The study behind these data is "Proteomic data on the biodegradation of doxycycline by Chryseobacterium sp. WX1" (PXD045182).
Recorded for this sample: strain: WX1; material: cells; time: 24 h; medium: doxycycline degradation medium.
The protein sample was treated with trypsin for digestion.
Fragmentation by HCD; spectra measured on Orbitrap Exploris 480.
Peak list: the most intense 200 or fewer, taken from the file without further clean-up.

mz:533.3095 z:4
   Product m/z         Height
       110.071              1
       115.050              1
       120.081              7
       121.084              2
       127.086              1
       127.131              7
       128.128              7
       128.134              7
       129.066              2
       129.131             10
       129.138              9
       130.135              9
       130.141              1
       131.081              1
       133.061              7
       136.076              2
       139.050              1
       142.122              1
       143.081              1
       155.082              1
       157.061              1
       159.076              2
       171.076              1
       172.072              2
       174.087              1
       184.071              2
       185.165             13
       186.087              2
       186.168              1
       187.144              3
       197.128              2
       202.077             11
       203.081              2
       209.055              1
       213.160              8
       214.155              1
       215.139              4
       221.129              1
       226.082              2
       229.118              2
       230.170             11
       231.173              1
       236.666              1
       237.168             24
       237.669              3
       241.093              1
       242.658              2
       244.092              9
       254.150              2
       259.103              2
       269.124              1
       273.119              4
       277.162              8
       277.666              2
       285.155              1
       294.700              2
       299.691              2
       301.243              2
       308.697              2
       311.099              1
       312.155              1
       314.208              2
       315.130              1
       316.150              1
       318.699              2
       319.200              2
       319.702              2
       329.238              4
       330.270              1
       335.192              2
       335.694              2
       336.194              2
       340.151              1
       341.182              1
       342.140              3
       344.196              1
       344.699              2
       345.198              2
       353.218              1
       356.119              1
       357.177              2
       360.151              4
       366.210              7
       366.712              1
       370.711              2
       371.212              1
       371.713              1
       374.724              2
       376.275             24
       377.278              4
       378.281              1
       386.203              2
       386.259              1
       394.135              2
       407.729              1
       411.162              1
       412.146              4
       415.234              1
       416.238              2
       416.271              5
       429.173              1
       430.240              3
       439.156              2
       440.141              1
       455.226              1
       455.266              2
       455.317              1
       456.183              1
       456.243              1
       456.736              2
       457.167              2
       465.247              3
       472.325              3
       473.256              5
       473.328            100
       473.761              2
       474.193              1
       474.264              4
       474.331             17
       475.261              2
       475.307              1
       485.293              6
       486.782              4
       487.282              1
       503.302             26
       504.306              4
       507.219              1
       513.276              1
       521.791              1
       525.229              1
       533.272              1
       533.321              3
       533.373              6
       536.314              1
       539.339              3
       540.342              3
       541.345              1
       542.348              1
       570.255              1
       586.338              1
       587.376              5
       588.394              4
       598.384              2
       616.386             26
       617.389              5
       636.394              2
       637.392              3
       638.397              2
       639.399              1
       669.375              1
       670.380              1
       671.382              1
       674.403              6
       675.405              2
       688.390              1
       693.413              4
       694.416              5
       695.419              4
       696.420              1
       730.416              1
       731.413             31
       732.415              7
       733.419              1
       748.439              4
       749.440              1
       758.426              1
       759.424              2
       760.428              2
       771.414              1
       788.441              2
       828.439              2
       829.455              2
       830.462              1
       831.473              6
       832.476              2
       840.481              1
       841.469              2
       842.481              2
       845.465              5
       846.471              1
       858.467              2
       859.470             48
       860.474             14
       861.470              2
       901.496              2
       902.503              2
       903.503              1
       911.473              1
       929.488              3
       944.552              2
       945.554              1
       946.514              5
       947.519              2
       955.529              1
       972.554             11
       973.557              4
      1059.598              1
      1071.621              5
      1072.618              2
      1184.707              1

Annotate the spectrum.
127.131: reporter ion, 128.128: reporter ion, 128.134: reporter ion, 129.131: reporter ion, 129.138: reporter ion, 130.135: reporter ion, 130.141: reporter ion, 131.081: TG-CO internal, 159.076: TG internal, 172.072: GN internal, 185.165: IV-CO internal, 186.168: IV-CO internal iso1, 187.144: IT-CO internal, 197.128: IT-H2O internal, 213.160: IV internal, 215.139: IT internal, 229.118: ID internal, 230.170: whole tag, 231.173: whole tag iso1, 237.168: y2++, 237.669: y2++ iso1, 241.093: GNS-H2O internal, 244.092: DQ internal, 259.103: GNS internal, 273.119: TGN internal, 301.243: a1, 314.208: VIT internal, 316.150: SID internal, 329.238: b1, 357.177: IDQ internal, 360.151: TGNS internal, 376.275: y1, 377.278: y1 iso1, 378.281: y1 iso2, 386.203: ITGN internal, 416.271: b2, 455.317: y2-H2O, 456.243: DQIV internal, 465.247: y7-NH3++, 473.328: y2, 475.307: a3, 485.293: b3-H2O, 503.302: b3, 504.306: b3 iso1, 521.791: y8-NH3++, 587.376: y3, 588.394: a4, 616.386: b4, 617.389: b4 iso1, 674.403: y4, 675.405: y4 iso1, 731.413: b5, 732.415: b5 iso1, 733.419: b5 iso2, 771.414: y5-NH3, 788.441: y5, 828.439: y6-NH3, 831.473: a6, 832.476: a6 iso1, 841.469: b6-H2O, 845.465: y6, 846.471: y6 iso1, 859.470: b6, 860.474: b6 iso1, 861.470: b6 iso2, 901.496: y15++, 929.488: y7-NH3, 946.514: y7, 947.519: y7 iso1, 955.529: b7-NH3, 972.554: b7, 973.557: b7 iso1, 1059.598: y8, 1071.621: b8, 1072.618: b8 iso1, 1184.707: b9

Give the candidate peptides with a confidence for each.
(+229.16)-VSSIDQIVITGNSNPK(+229.16), 99%